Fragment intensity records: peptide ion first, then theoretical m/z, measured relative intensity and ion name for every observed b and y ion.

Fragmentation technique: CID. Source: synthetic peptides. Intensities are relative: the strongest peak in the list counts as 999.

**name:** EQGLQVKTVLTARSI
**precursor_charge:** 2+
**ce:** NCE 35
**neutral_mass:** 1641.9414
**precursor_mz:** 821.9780
mass/charge|I(rel)|Annotation
258.108|9|b2+
315.130|22|b3+
375.235|62|y3+
380.240|7|y7++
392.222|7|b7++
428.214|29|b4+
442.745|9|b8++
446.272|126|y4+
492.280|20|b9++
544.345|25|y10++
547.320|420|y5+
556.273|38|b5+
599.346|82|b11++
608.375|55|y11++
655.341|105|b6+
660.404|527|y6+
664.917|105|y12++
693.427|476|y13++
712.915|342|b13++
756.431|315|b14++
757.457|454|y14++
759.472|449|y7+
783.436|53|b7+
860.520|999|y8+
884.484|66|b8+
983.552|95|b9+
988.615|926|y9+
1087.683|566|y10+
1096.636|93|b10+
1197.684|48|b11+
1215.742|345|y11+
1268.721|25|b12+
1328.826|14|y12+
1385.848|83|y13+

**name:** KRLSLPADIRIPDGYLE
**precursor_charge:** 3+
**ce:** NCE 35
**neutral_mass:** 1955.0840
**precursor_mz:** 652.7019
mass/charge|I(rel)|Annotation
243.163|11|b4++
261.145|99|y2+
285.203|3|b2+
348.232|4|b6++
383.750|13|b7++
398.287|3|b3+
424.208|7|y3+
441.264|42|b8++
481.229|9|y4+
485.319|5|b4+
497.806|24|b9++
538.293|9|y9++
575.856|43|b10++
595.806|24|y10++
596.256|24|y5+
598.404|54|b5+
631.325|27|y11++
632.398|142|b11++
679.851|24|y12++
680.925|22|b12++
693.309|78|y6+
695.456|7|b6+
736.393|9|y13++
738.438|112|b13++
766.493|6|b7+
766.949|112|b14++
806.393|34|y7+
836.451|7|y15++
848.481|999|b15++
881.520|52|b8+
905.023|579|b16++
914.502|91|y16++
962.494|16|y8+
994.604|3|b9+
1075.578|19|y9+
1150.705|1|b10+
1190.605|5|y10+
1261.642|1|y11+
1263.790|1|b11+
1358.695|1|y12+
1360.842|1|b12+
1558.811|1|y14+

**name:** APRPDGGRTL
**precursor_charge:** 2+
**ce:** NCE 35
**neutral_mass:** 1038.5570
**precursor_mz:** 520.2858
mass/charge|I(rel)|Annotation
169.097|10|b2+
233.150|28|y2+
325.198|120|b3+
326.164|25|b7++
358.190|10|y7++
389.251|14|y3+
404.215|316|b8++
422.251|5|b4+
436.241|187|y8++
446.272|71|y4+
454.738|160|b9++
484.767|28|y9++
503.294|999|y5+
537.278|794|b5+
594.299|20|b6+
618.321|15|y6+
651.321|37|b7+
715.373|379|y7+
807.422|5|b8+
908.470|1|b9+

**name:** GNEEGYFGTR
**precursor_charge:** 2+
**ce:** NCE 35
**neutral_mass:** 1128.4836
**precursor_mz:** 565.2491
mass/charge|I(rel)|Annotation
172.072|137|b2+
175.119|31|y1+
276.167|44|y2+
301.114|264|b3+
333.188|405|y3+
415.196|12|y7++
430.157|568|b4+
479.717|219|y8++
480.257|746|y4+
487.178|209|b5+
536.738|38|y9++
643.320|170|y5+
650.242|486|b6+
700.341|999|y6+
797.310|285|b7+
829.384|554|y7+
854.332|9|b8+
955.379|9|b9+
958.427|183|y8+

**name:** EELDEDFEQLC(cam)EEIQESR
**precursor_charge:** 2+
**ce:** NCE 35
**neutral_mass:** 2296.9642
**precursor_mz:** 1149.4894
mass/charge|I(rel)|Annotation
372.177|8|b3+
391.194|109|y3+
487.203|20|b4+
519.252|386|y4+
582.272|2|y9++
616.246|41|b5+
632.336|255|y5+
646.301|7|y10++
710.822|3|y11++
731.273|70|b6+
761.379|323|y6+
784.357|8|y12++
878.341|102|b7+
890.421|332|y7+
906.391|10|y14++
963.905|30|y15++
1007.384|136|b8+
1020.447|150|y16++
1050.452|999|y8+
1084.968|16|y17++
1135.443|119|b9+
1163.536|497|y9+
1248.527|235|b10+
1291.595|415|y10+
1408.557|98|b11+
1420.637|287|y11+
1537.600|61|b12+
1567.706|142|y12+
1666.642|90|b13+
1682.733|95|y13+
1779.727|102|b14+
1811.775|41|y14+
1907.785|42|b15+
1926.802|17|y15+

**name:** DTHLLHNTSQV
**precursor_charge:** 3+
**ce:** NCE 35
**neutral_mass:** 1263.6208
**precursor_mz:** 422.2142
mass/charge|I(rel)|Annotation
217.082|7|b2+
234.116|2|b4++
246.145|17|y2+
290.658|4|b5++
333.177|6|y3+
343.167|14|y6++
359.188|16|b6++
399.709|57|y7++
416.209|10|b7++
434.225|4|y4+
456.251|10|y8++
466.733|59|b8++
510.249|373|b9++
524.780|33|y9++
548.267|9|y5+
574.278|999|b10++
580.309|10|b5+
685.326|2|y6+
717.368|3|b6+
798.410|1|y7+
831.411|1|b7+
932.458|2|b8+
1019.490|2|b9+

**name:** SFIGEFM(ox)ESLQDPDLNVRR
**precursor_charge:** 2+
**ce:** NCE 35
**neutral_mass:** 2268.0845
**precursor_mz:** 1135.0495
mass/charge|I(rel)|Annotation
331.220|2|y2+
348.192|2|b3+
405.213|3|b4+
430.288|6|y3+
534.256|6|b5+
544.331|7|y4+
613.336|4|y10++
656.852|11|y11++
657.415|168|y5+
681.324|13|b6+
721.373|7|y12++
772.442|3|y6+
794.891|8|y13++
828.360|15|b7+
868.425|51|y14++
869.495|999|y7+
957.402|42|b8+
961.457|10|y16++
984.522|13|y8+
1017.999|5|y17++
1044.434|22|b9+
1047.994|3|b18++
1091.533|18|y18++
1112.581|26|y9+
1157.518|45|b10+
1225.665|7|y10+
1285.577|35|b11+
1312.697|37|y11+
1400.604|364|b12+
1441.739|2|y12+
1497.657|3|b13+
1612.684|43|b14+
1725.768|5|b15+
1735.843|1|y14+
1864.886|1|y15+
1921.907|1|y16+
1938.879|1|b17+

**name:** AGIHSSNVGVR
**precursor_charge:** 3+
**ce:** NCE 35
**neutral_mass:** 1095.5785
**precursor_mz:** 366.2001
mass/charge|I(rel)|Annotation
129.066|13|b2+
137.597|1|y2++
166.108|10|y3++
175.119|33|y1+
215.642|55|y4++
242.150|3|b3+
272.664|14|y5++
274.187|79|y2+
277.140|8|b6++
316.180|1|y6++
331.209|999|y3+
334.162|111|b7++
359.696|1|y7++
379.209|18|b4+
383.696|317|b8++
412.206|23|b9++
428.225|27|y8++
430.277|116|y4+
461.741|6|b10++
466.241|5|b5+
484.767|54|y9++
513.278|107|y10++
544.320|16|y5+
553.273|18|b6+
631.352|2|y6+
667.316|168|b7+
718.384|2|y7+
766.384|5|b8+
823.406|1|b9+
855.443|1|y8+

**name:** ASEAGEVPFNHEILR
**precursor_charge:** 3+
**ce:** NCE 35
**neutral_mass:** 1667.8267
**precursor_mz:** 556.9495
mass/charge|I(rel)|Annotation
159.076|10|b2+
175.119|20|y1+
201.147|46|y3++
288.119|66|b3+
288.203|66|y2+
334.198|7|y5++
359.156|142|b4+
391.219|5|y6++
401.287|23|y3+
416.178|39|b5+
464.754|107|y7++
513.280|442|y8++
530.330|109|y4+
545.220|254|b6+
562.814|98|y9++
570.259|14|b11++
627.336|162|y10++
634.781|20|b12++
644.289|56|b7+
655.846|999|y11++
667.389|35|y5+
691.365|733|y12++
741.341|15|b8+
747.865|41|b14++
755.886|403|y13++
781.432|20|y6+
799.402|38|y14++
928.500|34|y7+
1025.553|13|y8+
1124.621|2|y9+
1310.685|1|y11+

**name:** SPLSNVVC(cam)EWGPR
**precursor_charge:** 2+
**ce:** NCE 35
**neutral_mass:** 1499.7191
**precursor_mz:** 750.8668
mass/charge|I(rel)|Annotation
272.172|62|y2+
298.176|77|b3+
329.193|210|y3+
385.208|43|b4+
452.211|9|y7++
499.251|49|b5+
515.273|214|y4+
598.320|276|b6+
602.282|16|y10++
644.315|169|y5+
697.388|143|b7+
707.351|96|y12++
804.346|556|y6+
857.419|42|b8+
903.414|999|y7+
986.461|89|b9+
1002.483|219|y8+
1116.526|204|y9+
1172.541|130|b10+
1203.557|267|y10+
1229.562|59|b11+
1316.642|45|y11+
1326.615|7|b12+

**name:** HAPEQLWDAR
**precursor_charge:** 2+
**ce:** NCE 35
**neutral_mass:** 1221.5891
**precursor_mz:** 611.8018
mass/charge|I(rel)|Annotation
175.119|5|y1+
209.103|286|b2+
246.156|202|y2+
282.132|1|b5++
306.156|2|b3+
361.183|10|y3+
435.199|19|b4+
489.227|5|b8++
507.754|49|y8++
543.272|88|y9++
547.262|44|y4+
563.257|21|b5+
660.346|21|y5+
676.341|22|b6+
788.405|39|y6+
862.421|14|b7+
917.448|9|y7+
977.448|296|b8+
1014.500|999|y8+
1048.485|12|b9+
1085.537|61|y9+

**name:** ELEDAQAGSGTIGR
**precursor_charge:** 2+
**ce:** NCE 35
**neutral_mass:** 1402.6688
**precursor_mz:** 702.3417
mass/charge|I(rel)|Annotation
232.140|160|y2+
243.134|24|b2+
345.224|99|y3+
372.177|35|b3+
446.272|101|y4+
459.244|9|y10++
487.203|40|b4+
503.294|349|y5+
516.757|25|y11++
558.241|146|b5+
581.278|156|y12++
590.326|210|y6+
637.820|14|y13++
647.347|999|y7+
686.299|255|b6+
718.384|845|y8+
757.336|322|b7+
814.358|76|b8+
846.443|486|y9+
901.390|99|b9+
917.480|159|y10+
958.411|29|b10+
1032.507|223|y11+
1059.459|56|b11+
1161.549|93|y12+
1172.543|105|b12+
1229.564|34|b13+

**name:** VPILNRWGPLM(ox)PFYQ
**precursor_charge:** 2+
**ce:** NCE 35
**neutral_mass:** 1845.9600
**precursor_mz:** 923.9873
mass/charge|I(rel)|Annotation
310.140|92|y2+
310.213|92|b3+
423.297|21|b4+
440.264|8|b7++
457.208|13|y3+
517.301|3|b9++
537.340|103|b5+
554.261|526|y4+
647.360|71|b11++
693.441|181|b6+
695.887|28|b12++
701.296|115|y5+
712.843|21|y11++
769.385|263|y12++
769.421|263|b13++
814.380|62|y6+
850.953|543|b14++
874.453|76|y14++
879.520|346|b7+
911.433|179|y7+
936.541|287|b8+
968.455|177|y8+
1033.594|14|b9+
1146.678|192|b10+
1154.534|119|y9+
1293.714|999|b11+
1310.635|39|y10+
1390.766|6|b12+
1424.678|59|y11+
1537.762|96|y12+
1537.835|96|b13+
1650.846|15|y13+
1700.898|19|b14+